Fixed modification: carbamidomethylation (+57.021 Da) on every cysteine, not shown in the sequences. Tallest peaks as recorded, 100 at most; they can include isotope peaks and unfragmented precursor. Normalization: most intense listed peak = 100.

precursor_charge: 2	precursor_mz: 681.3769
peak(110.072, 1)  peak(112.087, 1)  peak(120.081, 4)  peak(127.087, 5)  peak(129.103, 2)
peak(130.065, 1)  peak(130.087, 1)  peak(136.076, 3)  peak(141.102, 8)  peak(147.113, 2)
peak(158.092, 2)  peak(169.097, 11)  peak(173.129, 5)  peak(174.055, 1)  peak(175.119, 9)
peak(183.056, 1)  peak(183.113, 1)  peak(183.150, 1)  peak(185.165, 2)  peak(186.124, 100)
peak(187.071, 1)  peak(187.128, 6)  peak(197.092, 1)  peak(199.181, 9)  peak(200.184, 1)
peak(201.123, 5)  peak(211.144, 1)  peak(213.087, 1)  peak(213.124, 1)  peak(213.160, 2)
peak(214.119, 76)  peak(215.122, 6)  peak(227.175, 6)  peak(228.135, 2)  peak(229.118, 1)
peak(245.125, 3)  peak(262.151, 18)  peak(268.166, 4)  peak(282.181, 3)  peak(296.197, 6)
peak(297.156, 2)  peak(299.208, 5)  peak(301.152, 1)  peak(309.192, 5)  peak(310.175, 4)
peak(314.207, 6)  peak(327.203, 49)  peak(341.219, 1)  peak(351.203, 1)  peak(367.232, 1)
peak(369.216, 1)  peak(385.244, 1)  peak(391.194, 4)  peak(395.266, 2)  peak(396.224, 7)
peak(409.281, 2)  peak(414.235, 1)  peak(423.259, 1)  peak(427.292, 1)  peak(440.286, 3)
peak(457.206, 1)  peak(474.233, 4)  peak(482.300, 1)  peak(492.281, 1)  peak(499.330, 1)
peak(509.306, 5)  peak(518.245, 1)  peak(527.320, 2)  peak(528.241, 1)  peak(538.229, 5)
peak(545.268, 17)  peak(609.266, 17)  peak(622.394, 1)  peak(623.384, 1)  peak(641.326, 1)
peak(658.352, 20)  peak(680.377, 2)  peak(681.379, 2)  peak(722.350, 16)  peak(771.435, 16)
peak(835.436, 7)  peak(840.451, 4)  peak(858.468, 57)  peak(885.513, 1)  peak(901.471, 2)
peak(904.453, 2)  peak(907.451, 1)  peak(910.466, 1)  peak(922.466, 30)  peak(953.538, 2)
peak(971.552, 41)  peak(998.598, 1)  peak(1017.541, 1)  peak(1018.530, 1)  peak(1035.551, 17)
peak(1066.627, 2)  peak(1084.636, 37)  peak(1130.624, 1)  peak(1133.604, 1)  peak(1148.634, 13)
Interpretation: NVLLSLLAM[Oxidation]ESR
P(correct): 0.99
PTMs: oxidation on M9; Explained intensity: 87%; Residues the ladder does not order: N1-V2
Peaks accounted for: {"175.119": "y1", "262.151": "y2", "391.194": "y3", "538.229": "y4", "609.266": "y5", "722.350": "y6", "835.436": "y7", "922.466": "y8", "1035.551": "y9", "1148.634": "y10", "214.119": "b2", "327.203": "b3", "440.286": "b4", "527.320": "b5", "971.552": "b9", "158.092": "y1-NH3", "245.125": "y2-NH3", "474.233": "y4-CH4SO", "545.268": "y5-CH4SO", "658.352": "y6-CH4SO", "771.435": "y7-CH4SO", "858.468": "y8-CH4SO", "904.453": "y8-H2O", "1017.541": "y9-H2O", "1018.530": "y9-NH3", "1084.636": "y10-CH4SO", "1130.624": "y10-H2O", "197.092": "b2-NH3", "309.192": "b3-H2O", "310.175": "b3-NH3", "423.259": "b4-NH3", "509.306": "b5-H2O", "622.394": "b6-H2O", "186.124": "a2", "299.208": "a3", "681.379": "parent^2+", "173.129": "internal LS-CO", "183.113": "internal LS-H2O", "185.165": "internal VL-CO", "199.181": "internal LL-CO", "201.123": "internal LS", "213.160": "internal VL", "227.175": "internal LL", "296.197": "internal LLS-H2O", "314.207": "internal LLS", "385.244": "internal SLLA", "427.292": "internal LLSL", "112.087": "Imm-R-NH3", "187.128": "a2 iso1", "200.184": "internal LL-CO iso1", "215.122": "b2 iso1"}

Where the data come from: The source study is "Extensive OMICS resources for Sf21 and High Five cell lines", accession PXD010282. The study's record names Spodoptera frugiperda and Trichoplusia ni. Digested with trypsin. Where isotope peaks gave a fragment's charge, it was converted to its singly charged m/z.